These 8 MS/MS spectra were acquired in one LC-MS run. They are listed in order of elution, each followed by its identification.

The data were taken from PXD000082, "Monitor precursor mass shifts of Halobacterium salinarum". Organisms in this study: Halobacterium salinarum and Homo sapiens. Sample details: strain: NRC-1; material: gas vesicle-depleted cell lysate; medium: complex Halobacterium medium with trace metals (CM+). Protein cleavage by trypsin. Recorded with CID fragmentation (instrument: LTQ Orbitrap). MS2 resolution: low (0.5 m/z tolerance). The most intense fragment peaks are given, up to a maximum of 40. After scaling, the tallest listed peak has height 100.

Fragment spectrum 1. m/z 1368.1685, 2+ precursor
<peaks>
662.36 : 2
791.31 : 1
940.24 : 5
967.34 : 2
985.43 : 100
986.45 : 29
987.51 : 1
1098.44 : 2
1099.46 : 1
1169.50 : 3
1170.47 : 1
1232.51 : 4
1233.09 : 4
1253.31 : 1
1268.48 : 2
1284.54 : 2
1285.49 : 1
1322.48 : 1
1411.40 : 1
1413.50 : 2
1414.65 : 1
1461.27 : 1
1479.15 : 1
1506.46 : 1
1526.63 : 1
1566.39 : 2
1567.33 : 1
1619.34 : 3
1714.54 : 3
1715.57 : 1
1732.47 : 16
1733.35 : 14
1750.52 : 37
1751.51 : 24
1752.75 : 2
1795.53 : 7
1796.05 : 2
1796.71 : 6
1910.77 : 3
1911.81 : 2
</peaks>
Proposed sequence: LSAPEIDVDGPDIEDAIPPESSDVVR (prob. 0.90)
Theoretical neutral mass: 2734.3185 Da
Mass error: +1.4 ppm
Bond coverage: 10 of 25
Annotated peaks:
<peaks>
662.36 : 2 <y6>
791.31 : 1 <y7>
940.24 : 5 <b9>
967.34 : 2 <y9-18>
985.43 : 100 <y9>
986.45 : 29 <y9 M+1>
987.51 : 1 <unknown>
1098.44 : 2 <y10>
1099.46 : 1 <y10 M+1>
1169.50 : 3 <y11>
1170.47 : 1 <y11 M+1>
1232.51 : 4 <unknown>
1233.09 : 4 <y23(2+)>
1253.31 : 1 <unknown>
1268.48 : 2 <unknown>
1284.54 : 2 <y12>
1285.49 : 1 <y12 M+1>
1322.48 : 1 <b13>
1411.40 : 1 <unknown>
1413.50 : 2 <unknown>
1414.65 : 1 <unknown>
1461.27 : 1 <unknown>
1479.15 : 1 <unknown>
1506.46 : 1 <unknown>
1526.63 : 1 <unknown>
1566.39 : 2 <unknown>
1567.33 : 1 <unknown>
1619.34 : 3 <unknown>
1714.54 : 3 <unknown>
1715.57 : 1 <unknown>
1732.47 : 16 <b17-18>
1733.35 : 14 <b17-18 M+1>
1750.52 : 37 <b17>
1751.51 : 24 <b17 M+1>
1752.75 : 2 <unknown>
1795.53 : 7 <y17>
1796.05 : 2 <unknown>
1796.71 : 6 <unknown>
1910.77 : 3 <y18>
1911.81 : 2 <y18 M+1>
</peaks>

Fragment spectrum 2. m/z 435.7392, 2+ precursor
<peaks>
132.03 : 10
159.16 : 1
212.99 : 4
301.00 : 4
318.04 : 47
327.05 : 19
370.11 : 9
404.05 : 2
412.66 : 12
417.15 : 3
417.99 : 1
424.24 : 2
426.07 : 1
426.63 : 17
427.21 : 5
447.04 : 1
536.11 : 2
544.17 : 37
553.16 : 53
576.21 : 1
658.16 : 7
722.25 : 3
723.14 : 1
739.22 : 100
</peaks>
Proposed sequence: VLNPEWL (prob. 0.99)
Theoretical neutral mass: 869.4647 Da
Mass error: -1.0 ppm
Bond coverage: 5 of 6
Annotated peaks:
<peaks>
132.03 : 10 <y1>
159.16 : 1 <unknown>
212.99 : 4 <b2>
301.00 : 4 <y2-17>
318.04 : 47 <y2>
327.05 : 19 <b3>
370.11 : 9 <unknown>
404.05 : 2 <unknown>
412.66 : 12 <unknown>
417.15 : 3 <unknown>
417.99 : 1 <unknown>
424.24 : 2 <unknown>
426.07 : 1 <unknown>
426.63 : 17 <parent-18(2+)>
427.21 : 5 <unknown>
447.04 : 1 <y3>
536.11 : 2 <b5-17>
544.17 : 37 <y4>
553.16 : 53 <b5>
576.21 : 1 <unknown>
658.16 : 7 <y5>
722.25 : 3 <b6-17>
723.14 : 1 <b6-17 M+1>
739.22 : 100 <b6>
</peaks>

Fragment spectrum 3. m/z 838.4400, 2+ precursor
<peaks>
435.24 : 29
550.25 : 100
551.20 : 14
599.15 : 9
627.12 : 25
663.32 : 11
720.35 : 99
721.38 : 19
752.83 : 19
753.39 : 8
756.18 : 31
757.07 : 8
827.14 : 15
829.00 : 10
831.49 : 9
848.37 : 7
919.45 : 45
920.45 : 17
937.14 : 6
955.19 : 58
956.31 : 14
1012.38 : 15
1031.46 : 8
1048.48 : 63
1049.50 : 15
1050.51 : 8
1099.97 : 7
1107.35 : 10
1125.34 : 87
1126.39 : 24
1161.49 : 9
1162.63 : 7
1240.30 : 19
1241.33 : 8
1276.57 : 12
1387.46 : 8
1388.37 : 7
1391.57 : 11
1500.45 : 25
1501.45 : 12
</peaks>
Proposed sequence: AVLDDIEAQGIDFLR selected as M+1 (prob. 0.99)
Theoretical neutral mass: 1673.8625 Da
Bond coverage: 13 of 14
Annotated peaks:
<peaks>
435.24 : 29 <y3>
550.25 : 100 <y4>
551.20 : 14 <y4 M+1>
599.15 : 9 <a6>
627.12 : 25 <b6>
663.32 : 11 <y5>
720.35 : 99 <y6>
721.38 : 19 <y6 M+1>
752.83 : 19 <y13(2+)>
753.39 : 8 <unknown>
756.18 : 31 <b7>
757.07 : 8 <b7 M+1>
827.14 : 15 <b8>
829.00 : 10 <parent-18(2+)>
831.49 : 9 <unknown>
848.37 : 7 <y7>
919.45 : 45 <y8>
920.45 : 17 <y8 M+1>
937.14 : 6 <b9-18>
955.19 : 58 <b9>
956.31 : 14 <b9 M+1>
1012.38 : 15 <b10>
1031.46 : 8 <y9-17>
1048.48 : 63 <y9>
1049.50 : 15 <y9 M+1>
1050.51 : 8 <unknown>
1099.97 : 7 <unknown>
1107.35 : 10 <b11-18>
1125.34 : 87 <b11>
1126.39 : 24 <b11 M+1>
1161.49 : 9 <y10>
1162.63 : 7 <y10 M+1>
1240.30 : 19 <b12>
1241.33 : 8 <b12 M+1>
1276.57 : 12 <y11>
1387.46 : 8 <b13>
1388.37 : 7 <b13 M+1>
1391.57 : 11 <y12>
1500.45 : 25 <b14>
1501.45 : 12 <b14 M+1>
</peaks>

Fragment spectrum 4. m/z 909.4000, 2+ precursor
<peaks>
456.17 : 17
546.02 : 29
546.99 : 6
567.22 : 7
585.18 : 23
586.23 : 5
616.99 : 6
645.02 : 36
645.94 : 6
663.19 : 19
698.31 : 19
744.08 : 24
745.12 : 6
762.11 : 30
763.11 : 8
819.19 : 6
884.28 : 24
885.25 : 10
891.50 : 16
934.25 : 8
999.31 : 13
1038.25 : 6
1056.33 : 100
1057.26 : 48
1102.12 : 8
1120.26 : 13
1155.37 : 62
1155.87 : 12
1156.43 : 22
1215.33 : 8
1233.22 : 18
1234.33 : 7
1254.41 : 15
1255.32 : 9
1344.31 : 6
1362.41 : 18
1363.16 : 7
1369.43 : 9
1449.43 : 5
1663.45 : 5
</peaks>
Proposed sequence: EGDFDVVGDWLESNVH (prob. 0.99)
Theoretical neutral mass: 1816.7904 Da
Mass error: -2.7 ppm
Bond coverage: 10 of 15
Annotated peaks:
<peaks>
456.17 : 17 <y4>
546.02 : 29 <b5-18>
546.99 : 6 <b5-18 M+1>
567.22 : 7 <y5-18>
585.18 : 23 <y5>
586.23 : 5 <y5 M+1>
616.99 : 6 <unknown>
645.02 : 36 <b6-18>
645.94 : 6 <b6-18 M+1>
663.19 : 19 <b6>
698.31 : 19 <y6>
744.08 : 24 <b7-18>
745.12 : 6 <b7-18 M+1>
762.11 : 30 <b7>
763.11 : 8 <b7 M+1>
819.19 : 6 <b8>
884.28 : 24 <y7>
885.25 : 10 <y7 M+1>
891.50 : 16 <unknown>
934.25 : 8 <b9>
999.31 : 13 <y8>
1038.25 : 6 <y9-18>
1056.33 : 100 <y9>
1057.26 : 48 <y9 M+1>
1102.12 : 8 <b10-18>
1120.26 : 13 <b10>
1155.37 : 62 <y10>
1155.87 : 12 <unknown>
1156.43 : 22 <unknown>
1215.33 : 8 <b11-18>
1233.22 : 18 <b11>
1234.33 : 7 <b11 M+1>
1254.41 : 15 <y11>
1255.32 : 9 <y11 M+1>
1344.31 : 6 <b12-18>
1362.41 : 18 <b12>
1363.16 : 7 <unknown>
1369.43 : 9 <y12>
1449.43 : 5 <b13>
1663.45 : 5 <unknown>
</peaks>

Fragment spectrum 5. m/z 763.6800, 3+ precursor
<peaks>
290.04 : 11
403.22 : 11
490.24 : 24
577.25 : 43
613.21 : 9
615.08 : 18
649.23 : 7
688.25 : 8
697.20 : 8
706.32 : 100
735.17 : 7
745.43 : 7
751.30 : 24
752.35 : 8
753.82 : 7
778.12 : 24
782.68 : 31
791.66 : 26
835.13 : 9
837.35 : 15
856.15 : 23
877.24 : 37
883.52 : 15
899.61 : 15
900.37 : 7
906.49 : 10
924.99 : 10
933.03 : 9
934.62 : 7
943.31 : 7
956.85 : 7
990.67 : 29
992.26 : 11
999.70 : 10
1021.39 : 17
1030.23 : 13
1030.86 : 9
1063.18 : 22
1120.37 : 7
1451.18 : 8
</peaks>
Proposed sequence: DIEQEYVDAGFDSIESSLDR selected as M+1 (prob. 0.99)
Theoretical neutral mass: 2287.0128 Da
Bond coverage: 15 of 19
Annotated peaks:
<peaks>
290.04 : 11 <y2>
403.22 : 11 <y3>
490.24 : 24 <y4>
577.25 : 43 <y5>
613.21 : 9 <y11(2+)>
615.08 : 18 <b5>
649.23 : 7 <y12(2+)>
688.25 : 8 <y6-18>
697.20 : 8 <y13-18(2+)>
706.32 : 100 <y6 or y13(2+)>
735.17 : 7 <b13(2+)>
745.43 : 7 <unknown>
751.30 : 24 <unknown>
752.35 : 8 <unknown>
753.82 : 7 <unknown>
778.12 : 24 <b6>
782.68 : 31 <b14-18(2+)>
791.66 : 26 <b14(2+)>
835.13 : 9 <unknown>
837.35 : 15 <y15(2+)>
856.15 : 23 <b15(2+)>
877.24 : 37 <b7>
883.52 : 15 <unknown>
899.61 : 15 <b16(2+)>
900.37 : 7 <unknown>
906.49 : 10 <y8>
924.99 : 10 <unknown>
933.03 : 9 <unknown>
934.62 : 7 <unknown>
943.31 : 7 <b17(2+)>
956.85 : 7 <y17-18(2+)>
990.67 : 29 <unknown>
992.26 : 11 <b8>
999.70 : 10 <b18(2+)>
1021.39 : 17 <y9>
1030.23 : 13 <y18(2+)>
1030.86 : 9 <unknown>
1063.18 : 22 <b9>
1120.37 : 7 <b10>
1451.18 : 8 <unknown>
</peaks>

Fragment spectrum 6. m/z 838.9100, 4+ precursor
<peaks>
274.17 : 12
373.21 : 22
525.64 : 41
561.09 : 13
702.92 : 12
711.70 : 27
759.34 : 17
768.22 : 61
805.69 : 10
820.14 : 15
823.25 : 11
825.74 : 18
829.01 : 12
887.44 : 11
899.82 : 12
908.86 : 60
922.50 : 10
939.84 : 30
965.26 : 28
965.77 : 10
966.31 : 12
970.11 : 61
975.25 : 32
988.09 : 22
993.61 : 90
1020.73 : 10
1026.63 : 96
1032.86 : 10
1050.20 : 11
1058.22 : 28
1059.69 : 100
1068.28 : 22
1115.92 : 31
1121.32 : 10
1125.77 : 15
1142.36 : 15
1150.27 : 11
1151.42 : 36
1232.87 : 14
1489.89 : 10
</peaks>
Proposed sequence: HDLLTDQQVADWLDDLADADLTDEQAAVVR selected as M+1 (prob. 0.90)
Theoretical neutral mass: 3350.5903 Da
Bond coverage: 13 of 29
Annotated peaks:
<peaks>
274.17 : 12 <y2>
373.21 : 22 <y3>
525.64 : 41 <b9(2+)>
561.09 : 13 <unknown>
702.92 : 12 <unknown>
711.70 : 27 <b12(2+)>
759.34 : 17 <unknown>
768.22 : 61 <b13(2+)>
805.69 : 10 <unknown>
820.14 : 15 <unknown>
823.25 : 11 <b7>
825.74 : 18 <unknown>
829.01 : 12 <unknown>
887.44 : 11 <y8>
899.82 : 12 <unknown>
908.86 : 60 <y17(2+)>
922.50 : 10 <unknown>
939.84 : 30 <b16(2+)>
965.26 : 28 <y18(2+)>
965.77 : 10 <unknown>
966.31 : 12 <unknown>
970.11 : 61 <unknown>
975.25 : 32 <b17(2+)>
988.09 : 22 <unknown>
993.61 : 90 <unknown>
1020.73 : 10 <unknown>
1026.63 : 96 <unknown>
1032.86 : 10 <b18(2+)>
1050.20 : 11 <unknown>
1058.22 : 28 <unknown>
1059.69 : 100 <b19-18(2+)>
1068.28 : 22 <b19(2+)>
1115.92 : 31 <y20(2+)>
1121.32 : 10 <b10>
1125.77 : 15 <b20(2+)>
1142.36 : 15 <unknown>
1150.27 : 11 <unknown>
1151.42 : 36 <y21(2+)>
1232.87 : 14 <b22(2+)>
1489.89 : 10 <unknown>
</peaks>

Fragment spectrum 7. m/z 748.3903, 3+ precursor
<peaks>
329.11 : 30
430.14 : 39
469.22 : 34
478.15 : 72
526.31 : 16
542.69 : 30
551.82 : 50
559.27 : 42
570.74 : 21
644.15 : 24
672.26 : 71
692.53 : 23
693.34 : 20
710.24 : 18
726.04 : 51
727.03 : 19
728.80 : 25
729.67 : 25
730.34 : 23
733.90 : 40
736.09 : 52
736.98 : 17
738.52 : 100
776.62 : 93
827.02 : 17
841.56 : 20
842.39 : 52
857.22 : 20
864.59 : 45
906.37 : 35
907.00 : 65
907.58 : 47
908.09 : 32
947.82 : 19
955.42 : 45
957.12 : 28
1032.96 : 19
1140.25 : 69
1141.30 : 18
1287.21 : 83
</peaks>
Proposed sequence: LDALEALDDLAFPSVIETPGR selected as M+1 (prob. 0.99)
Theoretical neutral mass: 2241.1529 Da
Bond coverage: 7 of 20
Annotated peaks:
<peaks>
329.11 : 30 <y3>
430.14 : 39 <y4>
469.22 : 34 <unknown>
478.15 : 72 <y9(2+)>
526.31 : 16 <b10-18(2+)>
542.69 : 30 <unknown>
551.82 : 50 <y10(2+)>
559.27 : 42 <y5>
570.74 : 21 <b11(2+)>
644.15 : 24 <b12(2+) or y12(2+)>
672.26 : 71 <y6>
692.53 : 23 <y13-18(2+) or b13(2+)>
693.34 : 20 <unknown>
710.24 : 18 <unknown>
726.04 : 51 <unknown>
727.03 : 19 <unknown>
728.80 : 25 <unknown>
729.67 : 25 <unknown>
730.34 : 23 <unknown>
733.90 : 40 <unknown>
736.09 : 52 <b14(2+)>
736.98 : 17 <unknown>
738.52 : 100 <unknown>
776.62 : 93 <unknown>
827.02 : 17 <unknown>
841.56 : 20 <unknown>
842.39 : 52 <b16(2+)>
857.22 : 20 <unknown>
864.59 : 45 <unknown>
906.37 : 35 <unknown>
907.00 : 65 <b17(2+)>
907.58 : 47 <unknown>
908.09 : 32 <unknown>
947.82 : 19 <unknown>
955.42 : 45 <y9>
957.12 : 28 <unknown>
1032.96 : 19 <unknown>
1140.25 : 69 <unknown>
1141.30 : 18 <unknown>
1287.21 : 83 <unknown>
</peaks>

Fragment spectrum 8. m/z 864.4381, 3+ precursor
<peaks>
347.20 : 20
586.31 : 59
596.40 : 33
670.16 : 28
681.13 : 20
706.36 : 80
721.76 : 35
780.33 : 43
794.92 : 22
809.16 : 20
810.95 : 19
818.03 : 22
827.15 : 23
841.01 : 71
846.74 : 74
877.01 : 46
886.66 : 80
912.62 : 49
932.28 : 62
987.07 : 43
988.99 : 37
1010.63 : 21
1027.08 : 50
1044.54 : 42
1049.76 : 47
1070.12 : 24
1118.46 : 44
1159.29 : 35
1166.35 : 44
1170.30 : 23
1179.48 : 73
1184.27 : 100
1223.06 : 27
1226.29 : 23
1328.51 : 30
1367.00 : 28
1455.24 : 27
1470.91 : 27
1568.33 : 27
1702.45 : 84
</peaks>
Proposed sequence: ADAVEELVDELSTTIDALSSGQLSK (prob. 0.90)
Theoretical neutral mass: 2590.2861 Da
Mass error: +2.4 ppm
Bond coverage: 11 of 24
Annotated peaks:
<peaks>
347.20 : 20 <y3>
586.31 : 59 <unknown>
596.40 : 33 <unknown>
670.16 : 28 <unknown>
681.13 : 20 <unknown>
706.36 : 80 <y7>
721.76 : 35 <unknown>
780.33 : 43 <unknown>
794.92 : 22 <unknown>
809.16 : 20 <b8-18>
810.95 : 19 <unknown>
818.03 : 22 <unknown>
827.15 : 23 <b8>
841.01 : 71 <unknown>
846.74 : 74 <unknown>
877.01 : 46 <unknown>
886.66 : 80 <b17(2+)>
912.62 : 49 <unknown>
932.28 : 62 <y18(2+)>
987.07 : 43 <b19(2+)>
988.99 : 37 <y19(2+)>
1010.63 : 21 <unknown>
1027.08 : 50 <unknown>
1044.54 : 42 <unknown>
1049.76 : 47 <unknown>
1070.12 : 24 <unknown>
1118.46 : 44 <y11>
1159.29 : 35 <unknown>
1166.35 : 44 <b11-18>
1170.30 : 23 <unknown>
1179.48 : 73 <b23(2+)>
1184.27 : 100 <b11>
1223.06 : 27 <b24(2+)>
1226.29 : 23 <unknown>
1328.51 : 30 <unknown>
1367.00 : 28 <unknown>
1455.24 : 27 <unknown>
1470.91 : 27 <unknown>
1568.33 : 27 <unknown>
1702.45 : 84 <unknown>
</peaks>